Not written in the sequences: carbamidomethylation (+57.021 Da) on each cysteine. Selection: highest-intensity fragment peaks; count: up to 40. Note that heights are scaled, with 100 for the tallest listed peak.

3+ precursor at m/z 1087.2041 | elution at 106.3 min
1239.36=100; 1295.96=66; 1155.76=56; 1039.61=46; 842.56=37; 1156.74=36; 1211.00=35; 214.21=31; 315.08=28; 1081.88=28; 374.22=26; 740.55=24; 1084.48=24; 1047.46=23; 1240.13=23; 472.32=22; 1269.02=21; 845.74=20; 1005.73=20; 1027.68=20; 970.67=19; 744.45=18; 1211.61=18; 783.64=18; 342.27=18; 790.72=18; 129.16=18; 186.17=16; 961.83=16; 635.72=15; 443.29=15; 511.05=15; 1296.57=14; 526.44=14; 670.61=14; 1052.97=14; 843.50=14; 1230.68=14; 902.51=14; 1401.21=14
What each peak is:
374.22 → y3 +QAR
744.45 → y7
214.21 → b2 +NV
472.32 → b4 +EE
902.51 → b8
186.17 → a2
Match: NVEEIAFVDVAELSNIQGLDEETGAEIQAR
P(correct): 0.60

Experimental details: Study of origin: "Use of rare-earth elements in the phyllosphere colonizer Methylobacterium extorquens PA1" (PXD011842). The sample analysed here came from Methylorubrum extorquens PA1. Sample conditions: strain: PA1; material: bacterial cells. Enzyme: trypsin. How were the spectra acquired? On Orbitrap Fusion, using HCD. Fragment m/z values are accurate only to about 0.5.